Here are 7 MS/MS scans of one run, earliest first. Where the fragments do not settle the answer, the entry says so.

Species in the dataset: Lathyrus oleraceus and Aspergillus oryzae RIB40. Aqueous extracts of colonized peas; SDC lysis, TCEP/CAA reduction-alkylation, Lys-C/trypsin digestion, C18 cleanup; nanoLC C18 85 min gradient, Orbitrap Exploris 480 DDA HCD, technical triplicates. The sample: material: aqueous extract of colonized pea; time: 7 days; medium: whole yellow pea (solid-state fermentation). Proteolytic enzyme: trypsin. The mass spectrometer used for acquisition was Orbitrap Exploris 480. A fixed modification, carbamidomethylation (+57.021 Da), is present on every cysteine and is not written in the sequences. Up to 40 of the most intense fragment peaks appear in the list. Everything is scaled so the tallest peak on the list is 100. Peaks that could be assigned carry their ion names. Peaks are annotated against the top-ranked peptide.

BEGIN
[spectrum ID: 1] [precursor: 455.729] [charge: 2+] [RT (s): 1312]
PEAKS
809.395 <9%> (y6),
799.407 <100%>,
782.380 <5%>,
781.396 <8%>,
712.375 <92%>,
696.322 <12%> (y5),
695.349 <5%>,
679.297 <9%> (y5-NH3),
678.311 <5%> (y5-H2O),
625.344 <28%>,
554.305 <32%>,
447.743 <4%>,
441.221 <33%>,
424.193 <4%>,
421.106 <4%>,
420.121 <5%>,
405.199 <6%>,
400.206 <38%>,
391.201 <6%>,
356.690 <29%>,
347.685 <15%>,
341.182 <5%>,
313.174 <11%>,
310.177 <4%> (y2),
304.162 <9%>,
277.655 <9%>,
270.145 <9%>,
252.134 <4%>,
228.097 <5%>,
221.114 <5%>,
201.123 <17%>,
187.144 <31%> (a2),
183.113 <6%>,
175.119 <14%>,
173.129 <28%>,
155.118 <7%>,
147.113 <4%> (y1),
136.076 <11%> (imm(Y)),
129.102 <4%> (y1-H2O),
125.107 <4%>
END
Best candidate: TLQEEYK
Probability: 0.75

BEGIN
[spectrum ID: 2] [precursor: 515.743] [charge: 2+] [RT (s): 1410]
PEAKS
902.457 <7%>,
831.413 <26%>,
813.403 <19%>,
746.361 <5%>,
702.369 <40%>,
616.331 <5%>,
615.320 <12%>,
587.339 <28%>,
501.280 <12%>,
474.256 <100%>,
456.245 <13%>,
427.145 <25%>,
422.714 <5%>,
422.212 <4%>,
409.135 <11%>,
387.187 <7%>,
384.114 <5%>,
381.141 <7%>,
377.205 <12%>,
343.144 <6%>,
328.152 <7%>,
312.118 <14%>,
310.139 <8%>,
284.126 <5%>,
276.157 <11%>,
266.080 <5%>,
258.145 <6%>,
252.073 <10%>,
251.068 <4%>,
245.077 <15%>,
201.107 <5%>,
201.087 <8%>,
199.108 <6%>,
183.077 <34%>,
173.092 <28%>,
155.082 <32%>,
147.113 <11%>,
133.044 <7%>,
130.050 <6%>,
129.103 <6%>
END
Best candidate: no peptide assigned

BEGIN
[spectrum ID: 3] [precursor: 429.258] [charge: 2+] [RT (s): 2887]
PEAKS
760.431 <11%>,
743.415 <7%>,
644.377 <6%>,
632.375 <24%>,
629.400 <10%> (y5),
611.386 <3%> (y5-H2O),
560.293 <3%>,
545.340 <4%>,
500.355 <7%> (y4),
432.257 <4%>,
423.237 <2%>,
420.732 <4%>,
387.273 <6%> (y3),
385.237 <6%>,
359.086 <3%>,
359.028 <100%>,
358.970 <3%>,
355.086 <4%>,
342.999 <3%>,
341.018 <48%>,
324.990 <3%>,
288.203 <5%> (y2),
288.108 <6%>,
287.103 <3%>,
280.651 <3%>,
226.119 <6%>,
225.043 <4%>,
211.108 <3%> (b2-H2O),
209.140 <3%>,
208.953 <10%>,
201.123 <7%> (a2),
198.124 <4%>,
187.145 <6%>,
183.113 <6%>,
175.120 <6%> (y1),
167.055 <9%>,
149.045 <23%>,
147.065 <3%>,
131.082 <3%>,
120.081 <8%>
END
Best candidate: EVELVLR
Probability: 0.90
Calculated monoisotopic mass: 856.5018 Da

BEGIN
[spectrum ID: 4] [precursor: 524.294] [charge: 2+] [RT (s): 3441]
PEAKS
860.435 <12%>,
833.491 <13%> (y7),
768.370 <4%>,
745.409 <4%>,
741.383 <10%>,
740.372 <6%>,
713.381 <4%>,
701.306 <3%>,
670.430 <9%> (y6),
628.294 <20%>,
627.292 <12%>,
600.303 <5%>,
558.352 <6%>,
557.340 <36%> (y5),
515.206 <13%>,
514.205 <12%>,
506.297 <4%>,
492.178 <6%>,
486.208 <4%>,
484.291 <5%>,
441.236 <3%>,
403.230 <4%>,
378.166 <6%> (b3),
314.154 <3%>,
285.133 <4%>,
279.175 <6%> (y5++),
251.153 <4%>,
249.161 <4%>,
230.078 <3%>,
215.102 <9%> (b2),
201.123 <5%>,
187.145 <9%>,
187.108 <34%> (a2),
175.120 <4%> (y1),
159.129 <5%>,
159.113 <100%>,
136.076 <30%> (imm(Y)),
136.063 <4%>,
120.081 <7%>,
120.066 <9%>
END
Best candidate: DVYLPLTAR
Probability: 0.70

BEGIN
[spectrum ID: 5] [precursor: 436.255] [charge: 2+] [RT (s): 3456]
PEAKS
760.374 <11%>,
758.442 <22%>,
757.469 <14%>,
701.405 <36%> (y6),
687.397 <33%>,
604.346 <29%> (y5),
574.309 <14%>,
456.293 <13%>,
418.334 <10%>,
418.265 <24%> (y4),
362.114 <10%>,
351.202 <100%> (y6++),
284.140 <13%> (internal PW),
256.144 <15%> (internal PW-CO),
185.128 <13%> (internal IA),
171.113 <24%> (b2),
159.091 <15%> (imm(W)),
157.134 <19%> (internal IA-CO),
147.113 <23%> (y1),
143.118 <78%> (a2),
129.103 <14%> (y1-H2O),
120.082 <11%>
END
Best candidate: GLPWSIAK
Probability: 0.80

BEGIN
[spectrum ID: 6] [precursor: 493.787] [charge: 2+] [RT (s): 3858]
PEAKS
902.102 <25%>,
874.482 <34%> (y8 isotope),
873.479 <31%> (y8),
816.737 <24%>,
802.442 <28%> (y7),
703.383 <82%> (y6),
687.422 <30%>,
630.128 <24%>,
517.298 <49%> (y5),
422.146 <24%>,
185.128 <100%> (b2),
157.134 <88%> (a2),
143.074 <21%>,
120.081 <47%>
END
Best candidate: LAVWDALAK
Probability: 0.90
Calculated monoisotopic mass: 985.5597 Da
Species: Aspergillus oryzae

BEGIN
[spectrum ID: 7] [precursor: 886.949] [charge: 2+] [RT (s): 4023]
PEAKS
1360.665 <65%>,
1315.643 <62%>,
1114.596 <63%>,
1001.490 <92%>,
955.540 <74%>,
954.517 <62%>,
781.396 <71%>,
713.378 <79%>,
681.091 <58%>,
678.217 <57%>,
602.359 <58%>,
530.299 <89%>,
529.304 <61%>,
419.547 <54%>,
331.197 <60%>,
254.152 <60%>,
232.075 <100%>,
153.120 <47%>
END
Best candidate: no peptide assigned